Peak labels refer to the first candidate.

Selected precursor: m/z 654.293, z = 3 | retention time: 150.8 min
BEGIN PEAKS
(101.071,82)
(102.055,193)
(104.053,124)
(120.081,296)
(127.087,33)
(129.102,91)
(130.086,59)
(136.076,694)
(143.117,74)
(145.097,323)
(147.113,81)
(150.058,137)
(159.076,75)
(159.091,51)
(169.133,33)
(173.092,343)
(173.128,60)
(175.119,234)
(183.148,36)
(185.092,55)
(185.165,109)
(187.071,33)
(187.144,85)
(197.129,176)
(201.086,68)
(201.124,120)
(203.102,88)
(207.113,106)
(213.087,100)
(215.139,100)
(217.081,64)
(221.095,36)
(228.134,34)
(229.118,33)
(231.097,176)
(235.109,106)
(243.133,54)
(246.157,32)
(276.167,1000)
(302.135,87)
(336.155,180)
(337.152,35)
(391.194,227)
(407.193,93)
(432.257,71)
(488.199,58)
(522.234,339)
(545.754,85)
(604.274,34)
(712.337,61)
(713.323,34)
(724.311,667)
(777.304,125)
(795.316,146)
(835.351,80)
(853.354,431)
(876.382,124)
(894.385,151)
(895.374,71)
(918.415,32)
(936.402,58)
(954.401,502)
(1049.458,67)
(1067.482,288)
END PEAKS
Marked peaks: 175.119: y1, 276.167: y2, 391.194: y3, 522.234: y4, 724.311: y6, 853.354: y7, 954.401: y8, 1067.482: y9, 173.092: b2, 336.155: b3, 407.193: b4, 795.316: b8, 894.385: b9, 835.351: y7-H2O, 777.304: b8-H2O, 145.097: a2, 159.076: internal AS, 187.144: internal LT-CO, 197.129: internal LT-H2O, 201.086: internal EA, 203.102: internal TE-CO, 207.113: internal AY-CO, 213.087: internal TE-H2O, 215.139: internal LT, 217.081: internal SE, 231.097: internal TE, 235.109: internal AY, 302.135: internal TEA, 102.055: immonium E, 104.053: immonium M, 136.076: immonium Y
Proposed peptide: TAYASEDGVLTEAMMDTR
ID confidence: high, 99%
Next best: -
Mods: none
Monoisotopic mass: 1959.8554 Da
Source protein: ATPase family AAA domain-containing protein 3A (ATAD3A, Q9NVI7)
Location: 540-557
Observed mass: 1959.857 Da
Order taken from the database: T1-A2, S5-G8, A13-M14

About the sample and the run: Sample origin: Homo sapiens. Experimental condition: material: colorectal tissue, microdissected cells (FFPE); clinical group: cancer. MS/MS fragmentation: HCD.